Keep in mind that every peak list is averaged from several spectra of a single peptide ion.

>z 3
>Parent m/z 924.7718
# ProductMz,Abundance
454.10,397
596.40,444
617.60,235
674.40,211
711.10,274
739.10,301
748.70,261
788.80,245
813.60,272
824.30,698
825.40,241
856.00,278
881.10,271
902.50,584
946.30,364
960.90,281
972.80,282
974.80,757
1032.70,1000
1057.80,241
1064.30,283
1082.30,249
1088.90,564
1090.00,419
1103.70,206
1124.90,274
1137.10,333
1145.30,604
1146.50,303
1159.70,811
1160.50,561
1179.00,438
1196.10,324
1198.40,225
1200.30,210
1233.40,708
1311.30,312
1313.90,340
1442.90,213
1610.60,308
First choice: VAQLALLDGPFADLGDGGC(cam)YGDLFC(cam)K
Confidence: very likely
Mods: carbamidomethylation on C19 and carbamidomethylation on C25; Molecular formula: C123H186N30O39S2; Matched intensity: 54%; Protein match: Calcium-activated potassium channel subunit alpha-1 (Kcnma1, Q62976); Organism: Rattus norvegicus; Order taken from the database: V1-A5, P10-A12, D13-G18, G21-D22
Ion assignments:
454.10  y3 +FC(cam)K
739.10  y6 +GDL
902.50  y7 +Y
788.80  y14++
946.30  y17++ +PFA
974.80  y18++ +G
1032.70  y19++ +D
1088.90  y20++ +L
1145.30  y21++ +L
596.40  b6
856.00  b18++
1103.70  b22++
1159.70  b23++ +L
1233.40  b24++ +F
1313.90  b25++ +C(cam)
824.30  b8 or y15++

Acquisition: Origin (species): Rattus norvegicus. The data were collected using CID fragmentation. MS2 resolution: low (0.5 m/z tolerance).